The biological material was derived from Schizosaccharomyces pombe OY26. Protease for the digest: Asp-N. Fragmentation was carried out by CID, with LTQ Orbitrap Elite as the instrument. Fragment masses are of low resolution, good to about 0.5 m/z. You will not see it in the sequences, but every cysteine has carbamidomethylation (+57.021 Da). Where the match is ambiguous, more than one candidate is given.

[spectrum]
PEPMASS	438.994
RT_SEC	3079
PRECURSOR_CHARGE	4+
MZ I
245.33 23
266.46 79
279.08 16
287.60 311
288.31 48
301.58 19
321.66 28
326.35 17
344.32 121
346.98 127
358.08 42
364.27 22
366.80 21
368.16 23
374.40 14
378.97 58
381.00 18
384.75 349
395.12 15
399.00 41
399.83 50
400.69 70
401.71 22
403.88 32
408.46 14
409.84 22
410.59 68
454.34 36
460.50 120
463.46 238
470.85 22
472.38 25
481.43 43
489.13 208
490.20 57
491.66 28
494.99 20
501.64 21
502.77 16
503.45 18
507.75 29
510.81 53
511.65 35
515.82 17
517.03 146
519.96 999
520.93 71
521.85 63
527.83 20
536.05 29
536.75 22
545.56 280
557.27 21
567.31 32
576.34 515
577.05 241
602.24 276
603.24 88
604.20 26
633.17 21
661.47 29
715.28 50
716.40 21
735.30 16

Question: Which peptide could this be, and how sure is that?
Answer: DRCGLLLERHAKIAT
Probability correct: 99%

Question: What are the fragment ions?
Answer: 346.98 = y9+++; 384.75 = y10+++; 463.46 = y8++; 489.13 = b4+; 490.20 = b4+ 13C; 519.96 = y9++; 545.56 = b14+++; 576.34 = y10++; 602.24 = b5+; 603.24 = b5+ 13C; 715.28 = b6+; 716.40 = b6+ 13C

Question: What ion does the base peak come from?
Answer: The ion y9++ gives the peak at m/z 519.96; it corresponds to the last 9 residues (LERHAKIAT), charge 2+.

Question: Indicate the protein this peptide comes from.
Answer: NAD-dependent malic enzyme (mae2, P40375), residues 338 to 352 (shared; other genes: 1).